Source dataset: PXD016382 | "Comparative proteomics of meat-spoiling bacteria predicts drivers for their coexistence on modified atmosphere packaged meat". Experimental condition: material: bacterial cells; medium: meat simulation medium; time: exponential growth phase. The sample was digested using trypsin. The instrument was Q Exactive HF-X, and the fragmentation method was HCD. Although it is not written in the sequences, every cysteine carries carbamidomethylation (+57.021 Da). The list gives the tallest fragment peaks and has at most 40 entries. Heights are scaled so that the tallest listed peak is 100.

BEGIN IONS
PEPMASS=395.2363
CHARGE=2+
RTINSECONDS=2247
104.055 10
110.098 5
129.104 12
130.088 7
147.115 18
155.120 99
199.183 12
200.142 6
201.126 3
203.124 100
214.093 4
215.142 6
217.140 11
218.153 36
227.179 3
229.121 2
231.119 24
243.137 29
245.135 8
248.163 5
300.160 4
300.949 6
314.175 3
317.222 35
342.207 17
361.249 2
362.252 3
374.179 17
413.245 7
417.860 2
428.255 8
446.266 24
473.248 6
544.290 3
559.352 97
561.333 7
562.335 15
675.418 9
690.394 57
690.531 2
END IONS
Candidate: VMIEVAK
ID confidence: 99%
Formula: C35H64N8O10S
Calculated mass: 788.4466 Da
Explained intensity: 75%
Cleavages seen: 6 of 6
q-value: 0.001
Precursor neutral mass: 788.458 Da
Order not shown by the fragments: none
Explained peaks: immonium M 104.055 | y1-H2O 129.104 | y1-NH3 130.088 | y1 147.115 | y2-H2O 200.142 | y2-NH3 201.126 | a2 203.124 | internal IE-CO 215.142 | internal MI-CO 217.140 | y2 218.153 | internal EV 229.121 | b2 231.119 | internal IE 243.137 | internal MI 245.135 | internal EVA 300.160 | y3 317.222 | internal IEV 342.207 | internal MIE 374.179 | internal IEVA 413.245 | y4-H2O 428.255 | y4 446.266 | b4 473.248 | y5 559.352 | y6 690.394